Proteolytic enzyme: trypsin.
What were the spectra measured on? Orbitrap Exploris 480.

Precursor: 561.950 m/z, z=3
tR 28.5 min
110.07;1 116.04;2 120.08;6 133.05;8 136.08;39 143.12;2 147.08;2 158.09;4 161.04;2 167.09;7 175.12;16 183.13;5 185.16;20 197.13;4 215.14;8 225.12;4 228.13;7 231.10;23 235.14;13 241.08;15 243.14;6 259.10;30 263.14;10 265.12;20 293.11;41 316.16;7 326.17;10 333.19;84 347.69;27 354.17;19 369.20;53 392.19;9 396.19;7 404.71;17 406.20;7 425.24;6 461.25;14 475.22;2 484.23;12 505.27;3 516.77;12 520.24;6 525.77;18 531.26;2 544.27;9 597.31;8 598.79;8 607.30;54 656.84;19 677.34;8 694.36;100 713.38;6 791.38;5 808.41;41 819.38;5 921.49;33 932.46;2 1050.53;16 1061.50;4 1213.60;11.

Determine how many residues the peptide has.
It has 13 residues.

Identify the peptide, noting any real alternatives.
EELVYELNPLDH(cam)R
Assignment confidence: high
Lower-ranked matches: none found

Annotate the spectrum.
imm(H) 110.07
imm(Y) 136.08
y1-17 158.09
y1 175.12
internal-EL-28 215.14
internal-EL-18 225.12
internal-LN 228.13
a2 231.10
internal-VY-28 235.14
b2-18 241.08
internal-EL 243.14
b2 259.10
internal-VY 263.14
internal-YE-28 265.12
internal-YE 293.11
internal-PLD 326.17
y5^2+ 347.69
b3-18 354.17
y2 369.20
y6-17^2+ 396.19
y6^2+ 404.71
internal-YEL 406.20
y7^2+ 461.25
y3 484.23
internal-ELVY 505.27
y8-18^2+ 516.77
internal-YELN 520.24
y8^2+ 525.77
y4 597.31
y9-17^2+ 598.79
y9^2+ 607.30
y10^2+ 656.84
y5-17 677.34
y5 694.36
y11^2+ 713.38
y6-17 791.38
y6 808.41
y7 921.49
y8 1050.53
y9 1213.60

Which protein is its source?
Complement C4-A (C4A, P0C0L4), residues 942 to 954; it is shared, with other genes numbering 1.

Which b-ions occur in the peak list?
b2.